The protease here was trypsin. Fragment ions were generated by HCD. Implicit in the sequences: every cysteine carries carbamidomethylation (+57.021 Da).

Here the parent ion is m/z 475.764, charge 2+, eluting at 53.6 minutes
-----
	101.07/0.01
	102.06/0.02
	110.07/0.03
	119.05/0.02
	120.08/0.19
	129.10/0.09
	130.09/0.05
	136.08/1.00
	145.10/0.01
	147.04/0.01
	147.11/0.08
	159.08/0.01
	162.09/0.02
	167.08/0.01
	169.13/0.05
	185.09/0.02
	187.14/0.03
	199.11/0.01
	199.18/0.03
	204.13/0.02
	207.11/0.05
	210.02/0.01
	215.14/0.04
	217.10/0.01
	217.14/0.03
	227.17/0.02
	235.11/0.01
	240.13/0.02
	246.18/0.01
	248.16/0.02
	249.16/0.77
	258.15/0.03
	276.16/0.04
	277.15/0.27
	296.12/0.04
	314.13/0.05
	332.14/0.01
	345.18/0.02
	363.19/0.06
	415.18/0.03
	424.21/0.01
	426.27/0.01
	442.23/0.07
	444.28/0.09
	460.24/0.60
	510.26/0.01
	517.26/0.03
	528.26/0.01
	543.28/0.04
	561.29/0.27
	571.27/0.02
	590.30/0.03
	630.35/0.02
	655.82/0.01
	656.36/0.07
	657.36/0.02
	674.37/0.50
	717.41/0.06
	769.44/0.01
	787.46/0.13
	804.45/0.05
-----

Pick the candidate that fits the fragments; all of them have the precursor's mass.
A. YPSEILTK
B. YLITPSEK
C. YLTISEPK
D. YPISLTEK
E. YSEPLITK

YLITPSEK, option B.

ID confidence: confident, 99%
Peak identities: y1 = 147.11, y2 = 276.16, y3 = 363.19, y4 = 460.24, y5 = 561.29, y6 = 674.37, y7 = 787.46, b2 = 277.15, y1-H2O = 129.10, y1-NH3 = 130.09, y2-H2O = 258.15, y3-H2O = 345.18, y4-H2O = 442.23, y5-H2O = 543.28, y6-H2O = 656.36, y7-H2O = 769.44, b6-H2O = 657.36, a2 = 249.16, int(PS-H2O) = 167.08, int(PS) = 185.09, int(IT-CO) = 187.14, int(TP) = 199.11, int(LI-CO) = 199.18, int(IT) = 215.14, int(LI) = 227.17, int(PSE-H2O) = 296.12, int(PSE) = 314.13, int(TPSE) = 415.18, imm(E) = 102.06, imm(Y) = 136.08